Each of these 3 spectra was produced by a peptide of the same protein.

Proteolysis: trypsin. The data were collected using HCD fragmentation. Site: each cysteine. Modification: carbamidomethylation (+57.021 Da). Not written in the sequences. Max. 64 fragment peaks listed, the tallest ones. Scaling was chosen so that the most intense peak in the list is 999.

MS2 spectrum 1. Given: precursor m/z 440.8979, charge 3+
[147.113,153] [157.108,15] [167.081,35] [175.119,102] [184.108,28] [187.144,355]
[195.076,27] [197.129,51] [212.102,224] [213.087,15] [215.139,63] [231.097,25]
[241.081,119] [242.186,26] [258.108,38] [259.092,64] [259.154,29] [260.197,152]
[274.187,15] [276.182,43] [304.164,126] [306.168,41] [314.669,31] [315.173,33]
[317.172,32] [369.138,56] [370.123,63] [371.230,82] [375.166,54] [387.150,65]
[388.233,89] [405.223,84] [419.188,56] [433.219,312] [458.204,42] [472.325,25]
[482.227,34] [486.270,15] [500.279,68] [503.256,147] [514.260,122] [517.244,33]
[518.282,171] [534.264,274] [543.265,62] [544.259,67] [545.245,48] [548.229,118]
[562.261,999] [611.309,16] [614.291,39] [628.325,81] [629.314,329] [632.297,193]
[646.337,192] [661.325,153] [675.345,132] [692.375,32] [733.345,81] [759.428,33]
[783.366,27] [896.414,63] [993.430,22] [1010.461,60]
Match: RFEEIQEEIK
ID confidence: almost certain, 99%
Other candidates: -
Matched peaks:
[147.113,153](y1+) [157.108,15](unknown) [167.081,35](unknown) [175.119,102](unknown) [184.108,28](unknown) [187.144,355](unknown)
[195.076,27](unknown) [197.129,51](unknown) [212.102,224](unknown) [213.087,15](unknown) [215.139,63](unknown) [231.097,25](internal EE-CO)
[241.081,119](internal EE-H2O) [242.186,26](y2-H2O+) [258.108,38](internal QE) [259.092,64](internal EE) [259.154,29](unknown) [260.197,152](y2+)
[274.187,15](unknown) [276.182,43](a2+) [304.164,126](unknown) [306.168,41](unknown) [314.669,31](y5-H2O++) [315.173,33](unknown)
[317.172,32](unknown) [369.138,56](internal QEE-H2O) [370.123,63](unknown) [371.230,82](y3-H2O+) [375.166,54](unknown) [387.150,65](internal QEE)
[388.233,89](unknown) [405.223,84](a3+) [419.188,56](unknown) [433.219,312](b3+) [458.204,42](unknown) [472.325,25](unknown)
[482.227,34](unknown) [486.270,15](unknown) [500.279,68](unknown) [503.256,147](unknown) [514.260,122](unknown) [517.244,33](unknown)
[518.282,171](y4+) [534.264,274](a4+) [543.265,62](unknown) [544.259,67](unknown) [545.245,48](unknown) [548.229,118](unknown)
[562.261,999](b4+) [611.309,16](unknown) [614.291,39](unknown) [628.325,81](y5-H2O+) [629.314,329](y5-NH3+) [632.297,193](unknown)
[646.337,192](y5+) [661.325,153](unknown) [675.345,132](b5+) [692.375,32](unknown) [733.345,81](unknown) [759.428,33](y6+)
[783.366,27](unknown) [896.414,63](unknown) [993.430,22](unknown) [1010.461,60](unknown)

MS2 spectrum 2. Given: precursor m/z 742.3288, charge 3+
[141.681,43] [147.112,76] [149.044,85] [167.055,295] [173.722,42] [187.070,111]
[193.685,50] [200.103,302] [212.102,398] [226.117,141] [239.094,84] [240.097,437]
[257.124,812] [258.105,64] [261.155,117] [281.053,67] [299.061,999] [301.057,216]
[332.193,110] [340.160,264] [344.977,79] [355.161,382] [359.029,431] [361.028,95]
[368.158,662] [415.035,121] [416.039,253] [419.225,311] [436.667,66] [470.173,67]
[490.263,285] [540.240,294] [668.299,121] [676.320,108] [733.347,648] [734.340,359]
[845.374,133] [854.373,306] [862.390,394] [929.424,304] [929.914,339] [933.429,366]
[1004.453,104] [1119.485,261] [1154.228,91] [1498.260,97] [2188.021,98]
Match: [Gln->pyro-Glu]-QGAQPGAEGQQADAAEGGEASANK
ID confidence: almost certain, 99%
Other candidates: -
Matched peaks:
[141.681,43](unknown) [147.112,76](y1+) [149.044,85](unknown) [167.055,295](unknown) [173.722,42](unknown) [187.070,111](internal EG)
[193.685,50](unknown) [200.103,302](internal AQ) [212.102,398](a3+) [226.117,141](internal QP) [239.094,84](unknown) [240.097,437](b3+)
[257.124,812](internal QQ) [258.105,64](unknown) [261.155,117](y2+) [281.053,67](unknown) [299.061,999](unknown) [301.057,216](unknown)
[332.193,110](y3+) [340.160,264](a4+) [344.977,79](unknown) [355.161,382](internal PGAE) [359.029,431](unknown) [361.028,95](unknown)
[368.158,662](b4+) [415.035,121](unknown) [416.039,253](unknown) [419.225,311](y4+) [436.667,66](unknown) [470.173,67](unknown)
[490.263,285](y5+) [540.240,294](internal PGAEGQ) [668.299,121](unknown) [676.320,108](y7+) [733.347,648](y8+) [734.340,359](unknown)
[845.374,133](y9-NH3+) [854.373,306](unknown) [862.390,394](y9+) [929.424,304](y20++) [929.914,339](unknown) [933.429,366](y10+)
[1004.453,104](y11+) [1119.485,261](y12+) [1154.228,91](unknown) [1498.260,97](unknown) [2188.021,98](unknown)

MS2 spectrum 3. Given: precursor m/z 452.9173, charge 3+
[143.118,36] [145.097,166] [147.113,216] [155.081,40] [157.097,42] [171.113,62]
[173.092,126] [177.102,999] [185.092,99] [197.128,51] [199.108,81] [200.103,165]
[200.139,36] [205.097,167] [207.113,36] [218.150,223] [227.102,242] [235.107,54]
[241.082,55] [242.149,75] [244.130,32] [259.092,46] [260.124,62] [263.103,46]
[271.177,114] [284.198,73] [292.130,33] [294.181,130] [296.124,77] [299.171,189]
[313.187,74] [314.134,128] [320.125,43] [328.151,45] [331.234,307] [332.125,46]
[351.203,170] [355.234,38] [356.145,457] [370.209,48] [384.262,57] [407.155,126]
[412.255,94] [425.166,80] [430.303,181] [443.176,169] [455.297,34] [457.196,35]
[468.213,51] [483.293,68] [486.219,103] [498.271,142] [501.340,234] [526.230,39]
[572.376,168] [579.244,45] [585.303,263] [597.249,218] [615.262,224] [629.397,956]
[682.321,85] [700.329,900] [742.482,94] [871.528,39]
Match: TASPEEIGAAVLAK
ID confidence: almost certain, 99%
Other candidates: -
Matched peaks:
[143.118,36](unknown) [145.097,166](a2+) [147.113,216](y1+) [155.081,40](b2-H2O+) [157.097,42](unknown) [171.113,62](unknown)
[173.092,126](b2+) [177.102,999](unknown) [185.092,99](unknown) [197.128,51](unknown) [199.108,81](unknown) [200.103,165](internal GAA)
[200.139,36](y2-H2O+) [205.097,167](unknown) [207.113,36](unknown) [218.150,223](y2+) [227.102,242](unknown) [235.107,54](unknown)
[241.082,55](unknown) [242.149,75](internal IGA) [244.130,32](unknown) [259.092,46](unknown) [260.124,62](b3+) [263.103,46](unknown)
[271.177,114](unknown) [284.198,73](internal AVL) [292.130,33](unknown) [294.181,130](unknown) [296.124,77](internal SPE-H2O) [299.171,189](internal GAAV)
[313.187,74](internal IGAA) [314.134,128](internal SPE) [320.125,43](unknown) [328.151,45](unknown) [331.234,307](y3+) [332.125,46](unknown)
[351.203,170](unknown) [355.234,38](internal AAVL) [356.145,457](internal PEE) [370.209,48](unknown) [384.262,57](unknown) [407.155,126](unknown)
[412.255,94](unknown) [425.166,80](unknown) [430.303,181](y4+) [443.176,169](internal SPEE) [455.297,34](unknown) [457.196,35](unknown)
[468.213,51](b5-H2O+) [483.293,68](unknown) [486.219,103](b5+) [498.271,142](unknown) [501.340,234](y5+) [526.230,39](unknown)
[572.376,168](y6+) [579.244,45](unknown) [585.303,263](unknown) [597.249,218](b6-H2O+) [615.262,224](b6+) [629.397,956](y7+)
[682.321,85](unknown) [700.329,900](unknown) [742.482,94](y8+) [871.528,39](y9+)
Probably co-isolated: GFDSFGFK (2+), giving 205.097 b2+; 294.181 y2+; 320.125 b3+; 351.203 y3+; 407.155 b4+; 498.271 y4+; 585.303 y5+; 700.329 y6+

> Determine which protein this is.
Chaperone protein DnaK (dnaK, Q6MNF8, Bdellovibrio bacteriovorus).

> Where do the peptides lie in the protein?
RFEEIQEEIK (76-85), TASPEEIGAAVLAK (106-119), QGAQPGAEGQQADAAEGGEASANK (600-623).

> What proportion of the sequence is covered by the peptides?
48 of 637 residues, which is 8%.